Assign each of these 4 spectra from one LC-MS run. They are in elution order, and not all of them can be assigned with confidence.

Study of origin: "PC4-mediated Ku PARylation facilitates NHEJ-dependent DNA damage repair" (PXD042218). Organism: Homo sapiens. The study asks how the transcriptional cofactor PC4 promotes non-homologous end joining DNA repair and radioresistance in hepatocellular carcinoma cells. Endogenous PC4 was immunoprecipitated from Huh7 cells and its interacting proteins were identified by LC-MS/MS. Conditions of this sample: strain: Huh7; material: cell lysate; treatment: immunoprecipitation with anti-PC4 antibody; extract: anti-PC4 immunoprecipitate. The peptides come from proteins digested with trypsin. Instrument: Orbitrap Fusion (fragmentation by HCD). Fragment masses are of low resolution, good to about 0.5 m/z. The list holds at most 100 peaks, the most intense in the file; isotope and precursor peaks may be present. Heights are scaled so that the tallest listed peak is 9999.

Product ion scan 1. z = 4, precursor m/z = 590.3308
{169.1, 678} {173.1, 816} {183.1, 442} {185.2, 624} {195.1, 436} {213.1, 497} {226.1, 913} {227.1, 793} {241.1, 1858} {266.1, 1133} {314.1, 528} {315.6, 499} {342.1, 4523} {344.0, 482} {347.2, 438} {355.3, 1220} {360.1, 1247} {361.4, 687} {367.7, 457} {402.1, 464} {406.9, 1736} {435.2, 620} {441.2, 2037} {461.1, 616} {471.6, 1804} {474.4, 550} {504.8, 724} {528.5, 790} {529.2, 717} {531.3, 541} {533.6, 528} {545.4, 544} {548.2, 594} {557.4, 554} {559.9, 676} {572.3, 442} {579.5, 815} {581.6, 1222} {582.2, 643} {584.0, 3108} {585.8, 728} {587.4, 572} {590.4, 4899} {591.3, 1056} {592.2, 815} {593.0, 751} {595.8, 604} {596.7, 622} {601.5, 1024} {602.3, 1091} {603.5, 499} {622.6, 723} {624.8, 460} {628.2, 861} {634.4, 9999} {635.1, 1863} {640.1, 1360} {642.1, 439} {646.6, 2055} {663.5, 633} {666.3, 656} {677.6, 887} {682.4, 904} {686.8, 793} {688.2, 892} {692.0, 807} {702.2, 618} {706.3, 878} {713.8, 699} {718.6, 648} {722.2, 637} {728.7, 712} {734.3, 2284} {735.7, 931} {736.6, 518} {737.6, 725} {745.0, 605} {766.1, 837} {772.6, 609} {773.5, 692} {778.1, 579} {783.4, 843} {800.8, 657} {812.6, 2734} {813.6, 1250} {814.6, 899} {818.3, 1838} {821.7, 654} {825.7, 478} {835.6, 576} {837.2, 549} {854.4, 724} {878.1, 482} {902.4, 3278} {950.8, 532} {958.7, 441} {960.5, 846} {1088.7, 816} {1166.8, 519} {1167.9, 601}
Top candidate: (ac)-SETVPPAPAASAAPEKPLAGKKAK
Probability: 0.85
Calculated monoisotopic mass: 2357.2955 Da; Error: -0.6 ppm
Peak labels:
- 474.4: y4
- 531.3: y5
- 602.3: y6
- 812.6: y8
- 406.9: y8^2
- 1166.8: y11
- 584.0: y11^2
- 734.3: y15^2
- 818.3: y17^2
- 902.4: y19^2
- 950.8: y20^2
- 634.4: y20^3
- 360.1: b3
- 241.1: b2-H2O
- 342.1: b3-H2O
- 441.2: b4-H2O
- 706.3: b7-H2O
- 603.5: y6 13C
- 813.6: y8 13C

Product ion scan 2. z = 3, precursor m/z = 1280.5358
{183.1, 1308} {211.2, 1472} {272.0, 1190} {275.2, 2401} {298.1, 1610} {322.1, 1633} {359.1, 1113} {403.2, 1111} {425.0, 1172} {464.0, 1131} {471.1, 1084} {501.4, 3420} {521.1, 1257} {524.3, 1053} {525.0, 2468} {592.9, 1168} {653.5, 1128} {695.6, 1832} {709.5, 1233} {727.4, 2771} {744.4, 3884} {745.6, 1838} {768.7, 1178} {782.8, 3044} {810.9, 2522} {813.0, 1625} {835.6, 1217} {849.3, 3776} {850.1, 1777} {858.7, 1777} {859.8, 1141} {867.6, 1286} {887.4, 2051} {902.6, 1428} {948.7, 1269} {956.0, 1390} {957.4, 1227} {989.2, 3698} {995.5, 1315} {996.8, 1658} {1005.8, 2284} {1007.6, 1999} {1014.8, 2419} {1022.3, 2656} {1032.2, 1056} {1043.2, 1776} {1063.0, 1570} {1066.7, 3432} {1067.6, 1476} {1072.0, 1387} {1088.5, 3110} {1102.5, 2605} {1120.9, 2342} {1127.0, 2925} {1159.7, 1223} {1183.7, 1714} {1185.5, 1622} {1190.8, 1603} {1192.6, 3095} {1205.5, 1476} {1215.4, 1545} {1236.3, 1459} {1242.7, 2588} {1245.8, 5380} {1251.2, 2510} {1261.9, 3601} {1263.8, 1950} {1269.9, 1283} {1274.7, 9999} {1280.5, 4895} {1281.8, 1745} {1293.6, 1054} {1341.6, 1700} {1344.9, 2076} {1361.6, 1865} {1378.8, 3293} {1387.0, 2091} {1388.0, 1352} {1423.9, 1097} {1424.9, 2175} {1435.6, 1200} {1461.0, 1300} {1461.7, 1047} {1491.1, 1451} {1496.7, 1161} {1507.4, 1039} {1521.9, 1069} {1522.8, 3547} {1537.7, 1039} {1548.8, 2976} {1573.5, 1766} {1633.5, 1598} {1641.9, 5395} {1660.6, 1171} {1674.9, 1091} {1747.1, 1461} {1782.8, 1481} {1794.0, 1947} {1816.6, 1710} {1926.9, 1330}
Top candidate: LPEVQQATKAPESSDDSEDSSDSSSGSEEDGEGPQ(deam)GAK as its M+1 isotope
Probability: 0.45
Peak labels:
- 275.2: y3
- 501.4: y5
- 744.4: y8
- 1435.6: y15
- 1522.8: y16
- 1926.9: y20
- 1072.0: y22^2
- 211.2: b2
- 695.6: b6
- 867.6: b8
- 995.5: b9
- 1066.7: b10
- 849.3: b16^2
- 1014.8: b19^2
- 1245.8: b24^2
- 1361.6: b27^2
- 1782.8: b35^2
- 727.4: y8-NH3
- 745.6: y8 13C
- 1067.6: b10 13C

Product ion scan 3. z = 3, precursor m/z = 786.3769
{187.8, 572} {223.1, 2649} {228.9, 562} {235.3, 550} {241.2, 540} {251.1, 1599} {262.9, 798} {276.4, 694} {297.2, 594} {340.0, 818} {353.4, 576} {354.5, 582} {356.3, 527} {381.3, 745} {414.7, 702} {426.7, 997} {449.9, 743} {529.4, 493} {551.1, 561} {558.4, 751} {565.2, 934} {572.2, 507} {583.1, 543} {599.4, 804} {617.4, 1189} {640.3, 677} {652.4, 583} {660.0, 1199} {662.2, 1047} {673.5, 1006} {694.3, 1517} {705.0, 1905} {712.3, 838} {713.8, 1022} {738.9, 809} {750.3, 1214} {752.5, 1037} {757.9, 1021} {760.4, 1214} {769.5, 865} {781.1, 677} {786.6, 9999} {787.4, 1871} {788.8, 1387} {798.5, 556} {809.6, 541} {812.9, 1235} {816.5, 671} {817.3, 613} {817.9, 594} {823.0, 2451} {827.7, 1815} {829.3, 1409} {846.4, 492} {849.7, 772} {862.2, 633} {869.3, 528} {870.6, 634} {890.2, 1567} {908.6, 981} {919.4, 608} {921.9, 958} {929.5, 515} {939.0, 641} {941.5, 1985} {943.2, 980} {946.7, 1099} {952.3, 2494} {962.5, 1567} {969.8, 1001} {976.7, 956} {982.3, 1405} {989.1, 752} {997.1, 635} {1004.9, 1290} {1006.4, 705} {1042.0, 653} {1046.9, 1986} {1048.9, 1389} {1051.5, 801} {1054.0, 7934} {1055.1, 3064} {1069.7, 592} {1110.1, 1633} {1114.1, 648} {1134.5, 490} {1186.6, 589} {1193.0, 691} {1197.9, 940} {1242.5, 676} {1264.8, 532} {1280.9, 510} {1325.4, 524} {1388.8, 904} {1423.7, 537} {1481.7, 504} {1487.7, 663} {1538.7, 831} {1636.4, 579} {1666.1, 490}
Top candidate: HLVDEPQN(deam)LIKQN(deam)C(cam)DQFEK
Probability: 0.40
Alternatives: HLVDEPQNLIKQNC(cam)DQ(deam)FEK as its M+1 isotope - 0.30; HLVDEPQ(deam)NLIKQN(deam)C(cam)DQFEK - 0.10; HLVDEPQN(deam)LIKQNC(cam)DQ(deam)FEK - 0.05
Peak labels (best match):
- 551.1: y4
- 941.5: y7
- 599.4: y9^2
- 1423.7: y11
- 712.3: y11^2
- 1538.7: y12
- 1004.9: y16^2
- 1054.0: y17^2
- 251.1: b2
- 846.4: b14^2
- 1051.5: y8-H2O
- 223.1: a2
- 757.9: b13-NH3^2 or b13-H2O^2

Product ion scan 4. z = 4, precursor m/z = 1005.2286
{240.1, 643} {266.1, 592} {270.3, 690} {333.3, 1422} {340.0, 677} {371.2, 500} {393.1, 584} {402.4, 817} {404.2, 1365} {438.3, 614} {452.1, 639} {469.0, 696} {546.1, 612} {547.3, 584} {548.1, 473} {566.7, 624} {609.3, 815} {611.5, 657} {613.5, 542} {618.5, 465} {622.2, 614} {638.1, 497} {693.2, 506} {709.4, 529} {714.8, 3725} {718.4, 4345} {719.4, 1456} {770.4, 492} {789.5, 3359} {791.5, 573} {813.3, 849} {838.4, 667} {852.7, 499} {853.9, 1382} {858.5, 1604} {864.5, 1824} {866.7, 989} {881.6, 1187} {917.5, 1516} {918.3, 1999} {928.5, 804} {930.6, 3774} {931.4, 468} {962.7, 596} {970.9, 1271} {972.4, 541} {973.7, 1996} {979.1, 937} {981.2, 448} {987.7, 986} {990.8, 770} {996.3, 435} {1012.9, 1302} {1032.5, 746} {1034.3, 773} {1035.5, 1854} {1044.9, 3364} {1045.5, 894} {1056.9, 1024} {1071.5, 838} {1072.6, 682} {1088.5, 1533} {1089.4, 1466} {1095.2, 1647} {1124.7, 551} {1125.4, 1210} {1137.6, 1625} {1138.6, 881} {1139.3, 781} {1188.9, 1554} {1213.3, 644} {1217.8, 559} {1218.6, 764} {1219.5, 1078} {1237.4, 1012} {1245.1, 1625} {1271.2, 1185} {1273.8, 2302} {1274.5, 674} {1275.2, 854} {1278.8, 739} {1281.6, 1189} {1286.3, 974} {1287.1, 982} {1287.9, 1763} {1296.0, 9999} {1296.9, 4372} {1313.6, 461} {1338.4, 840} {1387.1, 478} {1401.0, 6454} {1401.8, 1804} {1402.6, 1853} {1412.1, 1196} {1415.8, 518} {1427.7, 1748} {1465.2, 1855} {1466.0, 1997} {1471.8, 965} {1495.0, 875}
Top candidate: FREIQQELSSGRNEGQLN(deam)GETNTPIEGNQAGDAAASAR as its M+1 isotope
Probability: 0.75
Peak labels:
- 333.3: y3
- 404.2: y4
- 718.4: y8
- 789.5: y9
- 917.5: y10
- 1088.5: y12
- 609.3: y13^2
- 1427.7: y15
- 714.8: y15^2
- 1218.6: b10
- 866.7: b15^2
- 930.6: b16^2
- 1044.9: b18^2
- 1137.6: b20^2
- 1245.1: b22^2
- 1296.0: b23^2
- 1401.0: b25^2
- 1465.2: b26^2
- 1281.6: b37^3
- 719.4: y8 13C